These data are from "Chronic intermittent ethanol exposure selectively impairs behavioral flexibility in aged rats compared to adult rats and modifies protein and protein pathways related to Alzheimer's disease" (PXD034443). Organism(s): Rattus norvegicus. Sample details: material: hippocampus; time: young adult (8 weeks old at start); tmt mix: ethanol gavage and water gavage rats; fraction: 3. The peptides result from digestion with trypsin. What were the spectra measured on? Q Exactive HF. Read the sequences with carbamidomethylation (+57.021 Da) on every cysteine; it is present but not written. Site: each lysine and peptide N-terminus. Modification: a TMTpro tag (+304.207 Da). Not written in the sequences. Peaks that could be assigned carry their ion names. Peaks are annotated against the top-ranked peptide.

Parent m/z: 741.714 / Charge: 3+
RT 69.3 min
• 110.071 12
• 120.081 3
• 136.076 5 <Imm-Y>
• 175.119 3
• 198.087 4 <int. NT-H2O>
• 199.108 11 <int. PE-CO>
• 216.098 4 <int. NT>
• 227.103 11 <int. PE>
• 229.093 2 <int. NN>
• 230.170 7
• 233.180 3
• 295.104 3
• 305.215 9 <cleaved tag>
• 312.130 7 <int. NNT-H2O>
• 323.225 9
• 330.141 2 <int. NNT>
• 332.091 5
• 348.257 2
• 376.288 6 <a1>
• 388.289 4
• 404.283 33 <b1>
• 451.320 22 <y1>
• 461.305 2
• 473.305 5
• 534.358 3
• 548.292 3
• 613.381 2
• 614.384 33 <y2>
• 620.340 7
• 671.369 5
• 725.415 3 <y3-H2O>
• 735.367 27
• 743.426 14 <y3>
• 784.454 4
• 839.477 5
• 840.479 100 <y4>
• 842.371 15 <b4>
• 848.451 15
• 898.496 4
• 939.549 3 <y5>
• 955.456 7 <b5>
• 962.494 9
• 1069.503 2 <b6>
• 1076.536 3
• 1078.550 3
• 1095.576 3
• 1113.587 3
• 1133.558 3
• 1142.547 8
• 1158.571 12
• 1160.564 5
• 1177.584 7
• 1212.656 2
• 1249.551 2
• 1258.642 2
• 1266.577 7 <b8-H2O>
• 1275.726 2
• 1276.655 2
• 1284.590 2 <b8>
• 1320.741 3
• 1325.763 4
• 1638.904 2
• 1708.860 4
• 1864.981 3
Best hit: VCM[+31.9898]DLNNTVPEYK 90%
Monoisotopic mass: 2222.1208 Da; Matched intensity: 58%; Backbone bonds with an ion: 9 of 12; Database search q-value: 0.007; Protein: Guanine deaminase (Gda, Q9WTT6); Position in protein: 169-181; Taxon: Rattus norvegicus; Stretches of unproven order: C2-D4, N7-T8